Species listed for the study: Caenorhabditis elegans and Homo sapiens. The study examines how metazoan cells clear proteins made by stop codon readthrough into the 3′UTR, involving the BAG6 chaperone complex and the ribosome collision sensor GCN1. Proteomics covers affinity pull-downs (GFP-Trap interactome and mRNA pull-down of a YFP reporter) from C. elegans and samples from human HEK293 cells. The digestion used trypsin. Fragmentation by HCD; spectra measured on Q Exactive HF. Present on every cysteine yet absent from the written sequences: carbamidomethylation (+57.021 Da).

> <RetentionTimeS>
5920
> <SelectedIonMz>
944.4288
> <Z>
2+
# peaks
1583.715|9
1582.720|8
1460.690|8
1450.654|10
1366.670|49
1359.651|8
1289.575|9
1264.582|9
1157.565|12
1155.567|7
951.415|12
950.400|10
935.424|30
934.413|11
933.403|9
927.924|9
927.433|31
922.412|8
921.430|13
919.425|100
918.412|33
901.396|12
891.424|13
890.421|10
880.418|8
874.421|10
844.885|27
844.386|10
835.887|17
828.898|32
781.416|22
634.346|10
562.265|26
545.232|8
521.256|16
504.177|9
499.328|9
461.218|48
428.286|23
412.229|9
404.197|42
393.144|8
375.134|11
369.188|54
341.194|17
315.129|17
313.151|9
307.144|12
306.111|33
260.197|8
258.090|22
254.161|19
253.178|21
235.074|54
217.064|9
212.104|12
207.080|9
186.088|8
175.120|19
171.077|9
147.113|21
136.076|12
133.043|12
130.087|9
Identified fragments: 147.113 = y1, 521.256 = y5, 634.346 = y6, 781.416 = y7, 1155.567 = y10, 1366.670 = y12, 1582.720 = y14, 235.074 = b2, 306.111 = b3, 393.144 = b4, 130.087 = y1-NH3, 171.077 = b2-CH4SO, 217.064 = b2-H2O, 375.134 = b4-H2O, 504.177 = b5-H2O, 207.080 = a2, 935.424 = precursor-H2O^2, 313.151 = int. PNT, 133.043 = immonium C(cam), 1583.715 = y14 13C
Candidate: M[Oxidation]SASEPNTCIFLSDTAK - confident
Mods: oxidation on M1 | Monoisotopic mass: 1886.8390 Da | Share of listed intensity explained: 30% | Bonds covered: 9 of 16 | Source protein: Tryptophan--tRNA ligase, cytoplasmic (wars-1, G5EDY2) | Position in protein: 297-313 | Species: Caenorhabditis elegans | Observed mass: 1886.843 Da